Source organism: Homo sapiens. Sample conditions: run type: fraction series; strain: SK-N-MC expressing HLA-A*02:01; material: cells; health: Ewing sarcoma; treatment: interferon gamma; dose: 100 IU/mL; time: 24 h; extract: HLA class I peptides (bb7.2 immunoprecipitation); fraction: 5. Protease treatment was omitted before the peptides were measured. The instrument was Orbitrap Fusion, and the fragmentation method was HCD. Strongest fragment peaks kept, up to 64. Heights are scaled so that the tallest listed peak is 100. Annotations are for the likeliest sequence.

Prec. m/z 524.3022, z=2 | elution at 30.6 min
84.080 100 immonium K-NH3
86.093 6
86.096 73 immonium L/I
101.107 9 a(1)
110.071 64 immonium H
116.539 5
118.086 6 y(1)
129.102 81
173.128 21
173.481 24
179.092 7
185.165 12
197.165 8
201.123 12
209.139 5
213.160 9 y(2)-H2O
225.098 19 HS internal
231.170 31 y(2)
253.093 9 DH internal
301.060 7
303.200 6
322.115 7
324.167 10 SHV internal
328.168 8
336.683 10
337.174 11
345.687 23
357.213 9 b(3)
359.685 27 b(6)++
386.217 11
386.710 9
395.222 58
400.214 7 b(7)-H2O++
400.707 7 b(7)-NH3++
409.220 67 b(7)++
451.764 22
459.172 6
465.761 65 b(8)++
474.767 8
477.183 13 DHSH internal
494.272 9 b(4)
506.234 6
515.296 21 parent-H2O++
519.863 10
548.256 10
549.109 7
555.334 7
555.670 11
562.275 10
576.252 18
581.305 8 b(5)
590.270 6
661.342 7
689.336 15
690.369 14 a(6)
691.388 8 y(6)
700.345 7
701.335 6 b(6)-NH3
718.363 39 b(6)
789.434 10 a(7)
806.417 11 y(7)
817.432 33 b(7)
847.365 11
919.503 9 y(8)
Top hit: KIDHSHVLV
Confidence in the match: confident, 99%
PTMs: none; Molecular formula: C47H78N14O13; Precursor error: +2.4 ppm; Share of listed intensity explained: 58%; Bond coverage: 8 of 8; From protein: Up-regulator of cell proliferation (URGCP, Q8TCY9); Location: 409-417; Taxon: Homo sapiens; Observed mass: 1046.590 Da; Order taken from the database: none